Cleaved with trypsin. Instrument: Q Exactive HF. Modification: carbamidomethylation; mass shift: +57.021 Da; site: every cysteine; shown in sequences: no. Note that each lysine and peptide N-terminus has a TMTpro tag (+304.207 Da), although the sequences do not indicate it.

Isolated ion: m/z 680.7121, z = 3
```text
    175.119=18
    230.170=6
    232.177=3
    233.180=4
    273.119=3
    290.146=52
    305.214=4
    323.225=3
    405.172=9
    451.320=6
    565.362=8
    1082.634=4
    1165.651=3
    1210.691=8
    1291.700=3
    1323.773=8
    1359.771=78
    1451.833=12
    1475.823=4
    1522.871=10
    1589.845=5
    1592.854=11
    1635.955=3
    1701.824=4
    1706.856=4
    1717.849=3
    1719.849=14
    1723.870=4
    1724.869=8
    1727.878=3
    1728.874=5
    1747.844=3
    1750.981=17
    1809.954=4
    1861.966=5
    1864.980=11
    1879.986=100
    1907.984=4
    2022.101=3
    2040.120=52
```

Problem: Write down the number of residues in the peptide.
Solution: It has 12 residues.

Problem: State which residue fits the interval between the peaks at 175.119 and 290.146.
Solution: Gap: 115.027 | Match: aspartate (D) | Residue mass: 115.027

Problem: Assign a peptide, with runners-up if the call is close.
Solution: SEKEQLQALN[Deamidated]DR (confident)

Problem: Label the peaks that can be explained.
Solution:
ion	m/z
y1	175.119
y2-17	273.119
y2	290.146
intact tag	305.214
y3	405.172
b4	1082.634
b5	1210.691
b6	1323.773
b7	1451.833
b8	1522.871
b9	1635.955
b10	1750.981
parent	2040.120

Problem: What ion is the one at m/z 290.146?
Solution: The ion y2 gives the peak at m/z 290.146; it corresponds to the last 2 residues (DR), charge 1+.

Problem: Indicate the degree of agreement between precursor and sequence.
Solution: Taking 680.7121 as the calculated m/z, the error equals 0.0 ppm.

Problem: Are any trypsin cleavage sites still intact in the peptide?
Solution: 1 (after K3).